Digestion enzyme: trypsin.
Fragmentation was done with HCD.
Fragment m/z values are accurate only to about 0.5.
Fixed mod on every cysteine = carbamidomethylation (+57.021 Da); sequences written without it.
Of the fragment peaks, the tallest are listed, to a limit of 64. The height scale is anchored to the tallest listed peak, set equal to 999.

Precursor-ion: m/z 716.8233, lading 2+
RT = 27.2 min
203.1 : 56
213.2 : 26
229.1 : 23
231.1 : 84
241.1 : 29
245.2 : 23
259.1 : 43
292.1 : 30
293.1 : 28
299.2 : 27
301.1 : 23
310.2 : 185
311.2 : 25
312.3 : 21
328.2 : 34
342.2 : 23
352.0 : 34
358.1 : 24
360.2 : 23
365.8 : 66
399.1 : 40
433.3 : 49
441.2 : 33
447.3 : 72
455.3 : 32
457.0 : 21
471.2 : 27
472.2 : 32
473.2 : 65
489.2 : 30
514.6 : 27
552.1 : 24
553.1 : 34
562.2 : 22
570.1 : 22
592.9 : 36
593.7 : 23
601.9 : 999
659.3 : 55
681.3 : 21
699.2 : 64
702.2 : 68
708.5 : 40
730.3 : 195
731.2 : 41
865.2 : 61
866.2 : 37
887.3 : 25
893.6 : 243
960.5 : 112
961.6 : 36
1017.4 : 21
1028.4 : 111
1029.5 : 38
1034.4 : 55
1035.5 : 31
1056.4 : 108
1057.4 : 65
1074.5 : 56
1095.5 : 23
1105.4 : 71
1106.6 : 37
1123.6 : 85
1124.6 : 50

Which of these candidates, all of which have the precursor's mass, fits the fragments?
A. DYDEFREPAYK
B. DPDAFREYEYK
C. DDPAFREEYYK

Candidate C.

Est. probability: 0.99
Fragment assignments: y2 at 310.2, y3 at 473.2, y6 at 887.3, y7 at 1034.4, y9++ at 601.9, b2 at 231.1, b3 at 328.2, b4 at 399.1, b6 at 702.2, b8 at 960.5, b9 at 1123.6, y2-H2O at 292.1, y7-NH3 at 1017.4, a2 at 203.1, b8 iso1 at 961.6, y7 iso1 at 1035.5, b9 iso1 at 1124.6